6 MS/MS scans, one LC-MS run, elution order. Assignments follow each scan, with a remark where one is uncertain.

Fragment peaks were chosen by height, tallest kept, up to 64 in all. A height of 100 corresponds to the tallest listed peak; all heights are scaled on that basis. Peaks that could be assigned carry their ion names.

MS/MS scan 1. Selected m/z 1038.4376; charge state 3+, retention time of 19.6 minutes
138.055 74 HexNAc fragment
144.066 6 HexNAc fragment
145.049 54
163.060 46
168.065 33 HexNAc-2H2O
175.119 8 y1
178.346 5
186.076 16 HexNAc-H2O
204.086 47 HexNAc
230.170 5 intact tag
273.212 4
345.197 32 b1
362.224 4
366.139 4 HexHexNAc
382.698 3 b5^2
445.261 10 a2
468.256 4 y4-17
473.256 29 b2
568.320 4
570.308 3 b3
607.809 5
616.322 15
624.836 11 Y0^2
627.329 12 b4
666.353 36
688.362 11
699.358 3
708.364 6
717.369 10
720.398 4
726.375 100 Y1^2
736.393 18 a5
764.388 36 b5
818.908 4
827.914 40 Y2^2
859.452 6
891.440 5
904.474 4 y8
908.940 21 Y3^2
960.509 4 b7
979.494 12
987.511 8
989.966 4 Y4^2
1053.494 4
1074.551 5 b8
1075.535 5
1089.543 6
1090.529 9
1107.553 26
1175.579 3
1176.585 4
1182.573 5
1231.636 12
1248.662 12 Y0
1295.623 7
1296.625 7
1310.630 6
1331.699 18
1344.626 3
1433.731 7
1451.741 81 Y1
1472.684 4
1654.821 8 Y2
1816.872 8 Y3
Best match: [TMT6plex]-DQPGHPVN[Glycan:HexNAc2Hex9]R
Estimated confidence: 0.90
Modified residues: a TMT 6/10/11-plex tag on the N-terminus and an N-glycan of composition HexNAc2Hex9 on N8
Molecular formula: C120[13C]4H202N19[15N]O71
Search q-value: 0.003

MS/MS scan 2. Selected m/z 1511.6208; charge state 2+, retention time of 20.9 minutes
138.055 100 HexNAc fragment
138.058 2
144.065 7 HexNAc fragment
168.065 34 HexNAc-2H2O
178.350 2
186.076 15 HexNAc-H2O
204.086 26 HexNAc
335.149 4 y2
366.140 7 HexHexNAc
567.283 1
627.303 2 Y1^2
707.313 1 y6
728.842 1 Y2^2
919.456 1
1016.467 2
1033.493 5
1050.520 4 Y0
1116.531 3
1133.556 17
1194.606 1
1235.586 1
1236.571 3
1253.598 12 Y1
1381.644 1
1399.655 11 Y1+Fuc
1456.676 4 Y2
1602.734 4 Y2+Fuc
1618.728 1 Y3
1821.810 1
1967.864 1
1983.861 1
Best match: [TMT6plex]-N[Glycan:HexNAc5Hex5Fuc1]ATAEC[Carbamidomethyl]R
Estimated confidence: 0.90
Modified residues: a TMT 6/10/11-plex tag on the N-terminus, an N-glycan of composition HexNAc5Hex5Fuc1 on N1 and carbamidomethylation on C6
Molecular formula: C114[13C]4H197N18[15N]O69S
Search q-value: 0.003

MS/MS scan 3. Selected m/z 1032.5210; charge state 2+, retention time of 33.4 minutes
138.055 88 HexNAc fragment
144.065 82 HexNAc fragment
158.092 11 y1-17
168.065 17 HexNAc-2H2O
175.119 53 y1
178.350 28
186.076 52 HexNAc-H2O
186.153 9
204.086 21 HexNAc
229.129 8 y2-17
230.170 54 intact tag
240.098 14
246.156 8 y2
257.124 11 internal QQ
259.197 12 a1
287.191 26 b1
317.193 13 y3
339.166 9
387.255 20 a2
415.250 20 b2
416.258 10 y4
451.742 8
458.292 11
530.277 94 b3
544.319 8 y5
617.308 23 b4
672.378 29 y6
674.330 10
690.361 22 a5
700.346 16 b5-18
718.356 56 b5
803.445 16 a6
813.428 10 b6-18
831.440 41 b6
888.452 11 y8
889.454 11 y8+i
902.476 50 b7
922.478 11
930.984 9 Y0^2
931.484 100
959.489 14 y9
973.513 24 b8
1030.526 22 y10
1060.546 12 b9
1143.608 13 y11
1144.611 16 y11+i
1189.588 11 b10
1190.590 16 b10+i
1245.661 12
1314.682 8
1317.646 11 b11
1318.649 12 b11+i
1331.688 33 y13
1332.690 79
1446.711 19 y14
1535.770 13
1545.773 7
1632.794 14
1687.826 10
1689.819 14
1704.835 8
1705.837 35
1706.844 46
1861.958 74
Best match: [TMT6plex]-GQDSTIAASEQQVAAR with O-linked sugar of composition HexNAc1 (+203.079 Da) (unlocalised)
Estimated confidence: 0.90

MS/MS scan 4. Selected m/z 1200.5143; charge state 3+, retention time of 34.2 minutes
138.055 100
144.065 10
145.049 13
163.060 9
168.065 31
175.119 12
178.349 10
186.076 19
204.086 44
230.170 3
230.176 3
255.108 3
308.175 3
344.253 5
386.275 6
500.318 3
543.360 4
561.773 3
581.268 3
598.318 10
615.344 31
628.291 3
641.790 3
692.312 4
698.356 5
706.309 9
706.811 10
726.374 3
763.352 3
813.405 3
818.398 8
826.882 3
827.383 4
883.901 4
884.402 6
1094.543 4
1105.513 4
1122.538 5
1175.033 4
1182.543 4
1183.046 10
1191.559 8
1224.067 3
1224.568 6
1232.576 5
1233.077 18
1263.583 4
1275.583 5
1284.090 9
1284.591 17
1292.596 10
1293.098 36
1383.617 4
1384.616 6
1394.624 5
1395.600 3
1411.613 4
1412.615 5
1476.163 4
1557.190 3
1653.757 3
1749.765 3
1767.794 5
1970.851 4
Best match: unidentified

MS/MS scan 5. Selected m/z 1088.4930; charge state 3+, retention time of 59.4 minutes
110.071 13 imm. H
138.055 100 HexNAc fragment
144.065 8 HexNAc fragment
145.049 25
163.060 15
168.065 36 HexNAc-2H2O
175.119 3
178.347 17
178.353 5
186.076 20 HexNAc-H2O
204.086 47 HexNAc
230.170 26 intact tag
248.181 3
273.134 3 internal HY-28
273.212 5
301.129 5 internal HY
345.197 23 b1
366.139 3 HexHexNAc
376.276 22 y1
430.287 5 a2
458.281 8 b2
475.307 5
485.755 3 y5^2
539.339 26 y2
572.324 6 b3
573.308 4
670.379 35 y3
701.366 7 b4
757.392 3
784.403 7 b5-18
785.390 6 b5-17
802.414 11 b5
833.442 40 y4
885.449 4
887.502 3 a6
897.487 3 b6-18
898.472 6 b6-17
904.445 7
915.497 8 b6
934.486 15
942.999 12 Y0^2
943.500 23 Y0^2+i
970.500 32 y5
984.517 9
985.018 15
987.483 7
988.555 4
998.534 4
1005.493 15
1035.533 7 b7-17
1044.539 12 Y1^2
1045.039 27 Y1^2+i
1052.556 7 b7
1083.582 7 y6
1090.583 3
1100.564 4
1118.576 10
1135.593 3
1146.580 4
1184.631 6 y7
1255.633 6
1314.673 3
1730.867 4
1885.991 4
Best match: [TMT6plex]-DLN[Glycan:HexNAc2Hex6]ETIHYMYK[TMT6plex]
Estimated confidence: 0.90
Modified residues: a TMT 6/10/11-plex tag on the N-terminus, an N-glycan of composition HexNAc2Hex6 on N3 and a TMT 6/10/11-plex tag on K11
Molecular formula: C132[13C]8H221N19[15N]2O64S
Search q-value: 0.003

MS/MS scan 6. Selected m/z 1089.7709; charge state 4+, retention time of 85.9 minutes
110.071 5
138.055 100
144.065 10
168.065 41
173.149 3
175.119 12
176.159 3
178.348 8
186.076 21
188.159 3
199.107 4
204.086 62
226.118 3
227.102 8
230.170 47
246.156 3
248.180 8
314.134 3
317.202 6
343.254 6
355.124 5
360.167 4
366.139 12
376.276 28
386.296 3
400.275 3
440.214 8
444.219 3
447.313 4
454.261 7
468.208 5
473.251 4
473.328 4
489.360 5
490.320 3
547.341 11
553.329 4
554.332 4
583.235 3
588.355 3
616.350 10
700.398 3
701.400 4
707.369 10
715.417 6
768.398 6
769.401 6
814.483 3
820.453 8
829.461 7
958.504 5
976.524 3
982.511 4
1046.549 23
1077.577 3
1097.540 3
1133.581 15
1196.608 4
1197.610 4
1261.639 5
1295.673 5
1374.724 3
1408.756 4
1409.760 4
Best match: no confident match

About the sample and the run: The study's record names Homo sapiens and Mus musculus. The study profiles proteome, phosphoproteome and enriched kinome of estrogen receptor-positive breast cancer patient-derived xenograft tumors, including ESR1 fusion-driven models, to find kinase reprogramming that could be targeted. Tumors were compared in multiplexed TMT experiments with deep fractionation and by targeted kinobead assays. Cryo-pulverized tumors lysed in 8M urea, LysC/trypsin digested, TMT11 labelled, high-pH RP fractionated (96 to 25 fractions); Fe-NTA phosphopeptide enrichment; Easy-nLC 1200 with Orbitrap Fusion Lumos, HCD. Sample conditions: material: patient-derived xenograft tumor; clinical group: ER-positive breast cancer; fraction: 05. The peptides come from proteins digested with trypsin. Ion dissociation was performed by HCD.